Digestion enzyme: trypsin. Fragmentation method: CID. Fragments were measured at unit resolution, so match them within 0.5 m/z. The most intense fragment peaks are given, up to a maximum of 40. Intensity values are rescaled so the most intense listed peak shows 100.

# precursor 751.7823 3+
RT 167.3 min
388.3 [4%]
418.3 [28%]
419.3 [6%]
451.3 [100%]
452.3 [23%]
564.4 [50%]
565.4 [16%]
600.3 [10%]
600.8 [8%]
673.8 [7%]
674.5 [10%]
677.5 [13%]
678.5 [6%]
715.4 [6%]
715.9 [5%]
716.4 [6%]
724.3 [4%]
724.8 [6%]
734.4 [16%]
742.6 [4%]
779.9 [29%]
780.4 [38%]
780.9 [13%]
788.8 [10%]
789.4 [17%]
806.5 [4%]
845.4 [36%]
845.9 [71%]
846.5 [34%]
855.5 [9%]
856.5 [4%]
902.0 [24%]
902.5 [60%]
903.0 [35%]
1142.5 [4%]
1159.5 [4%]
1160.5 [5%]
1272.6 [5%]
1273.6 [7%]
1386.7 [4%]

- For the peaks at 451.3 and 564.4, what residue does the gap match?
  Gap 113.1: leucine or isoleucine (L/I), residue mass 113.1.

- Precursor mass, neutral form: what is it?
  Result 2252.325 Da; calc: (m/z − 1.00728) × 3.

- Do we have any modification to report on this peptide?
  Yes, this peptide carries a TMTpro tag on the N-terminus and a TMTpro tag on K14.

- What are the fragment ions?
  y(1) +K[TMTpro] (451.3), y(2) +L (564.4), y(3) +L (677.5), y(4) +E (806.5), b(1) +[TMTpro]-I (418.3), b(4) +PQV (742.6), b(5) +L (855.5), b(8)^2+ +SQE (600.3), b(9)^2+ +F (673.8), b(10)^2+ +T (724.3), b(11)^2+ +E (788.8), b(12)^2+ +L (845.9), b(13)^2+ +L (902.5), b(10)-18^2+ (715.4), b(11)-18^2+ (780.4), b(1) 13C (419.3), y(1) 13C (452.3), y(2) 13C (565.4), y(3) 13C (678.5), b(5) 13C (856.5)

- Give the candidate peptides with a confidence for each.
  1) [TMTpro]-IPQVLSQEFTELLK[TMTpro] 0.99

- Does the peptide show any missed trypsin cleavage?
  Missed sites: 0.

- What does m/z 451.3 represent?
  The peak at m/z 451.3 is y(1): the last residue (K), charge 1+.

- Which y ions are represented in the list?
  y1, y2, y3 and y4.

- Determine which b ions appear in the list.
  b1, b4, b5, b8, b9, b10, b11, b12 and b13.